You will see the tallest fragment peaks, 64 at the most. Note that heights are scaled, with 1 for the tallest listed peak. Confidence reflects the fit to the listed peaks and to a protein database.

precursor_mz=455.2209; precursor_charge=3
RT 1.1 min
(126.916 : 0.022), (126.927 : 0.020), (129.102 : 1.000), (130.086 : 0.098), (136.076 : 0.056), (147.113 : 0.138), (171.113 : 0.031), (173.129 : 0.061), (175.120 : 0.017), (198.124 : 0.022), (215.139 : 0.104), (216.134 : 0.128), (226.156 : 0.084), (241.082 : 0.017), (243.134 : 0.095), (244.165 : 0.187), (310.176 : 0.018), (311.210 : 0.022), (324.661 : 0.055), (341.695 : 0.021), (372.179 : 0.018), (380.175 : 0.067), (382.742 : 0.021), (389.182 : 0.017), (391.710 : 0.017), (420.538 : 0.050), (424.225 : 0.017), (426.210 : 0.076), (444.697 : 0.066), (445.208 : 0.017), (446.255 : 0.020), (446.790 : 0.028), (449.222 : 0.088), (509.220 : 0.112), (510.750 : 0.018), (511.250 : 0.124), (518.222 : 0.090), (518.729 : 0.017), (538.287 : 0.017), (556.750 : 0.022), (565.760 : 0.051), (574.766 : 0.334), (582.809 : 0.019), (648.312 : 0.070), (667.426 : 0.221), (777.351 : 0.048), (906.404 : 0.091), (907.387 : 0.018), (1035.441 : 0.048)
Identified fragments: 147.113 y1+ +K; 310.176 y2+ +Y; 424.225 y3+ +N; 511.250 y4+ +S; 648.312 y5+ +H; 324.661 y5++; 777.351 y6+ +E; 389.182 y6++; 906.404 y7+ +E; 1035.441 y8+ +E; 518.222 y8++; 574.766 y9++ +L; 426.210 y10+++ +K; 216.134 b2+ +SK; 129.102 y1-H2O+; 130.086 y1-NH3+; 380.175 y6-H2O++; 444.697 y7-H2O++; 509.220 y8-H2O++; 565.760 y9-H2O++; 198.124 b2-H2O+; 311.210 b3-H2O+; 518.729 b9-H2O++; 449.222 parent-H2O+++; 215.139 LE-CO internal; 243.134 LE internal; 372.179 LEE internal; 136.076 imm Y
Assignment: SKLEEEHSNYK (prob. 0.99)
Mods: none | Precursor error: -0.5 ppm | Bond coverage: 10 of 10 | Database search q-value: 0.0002 | Protein match: Rootletin (CROCC, A0A2B4S4W2) | Position in protein: 158-168 | Species: Stylophora pistillata

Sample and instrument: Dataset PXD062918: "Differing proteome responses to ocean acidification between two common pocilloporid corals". Species of origin: Stylophora pistillata. Digest: trypsin. Precursors were fragmented using HCD.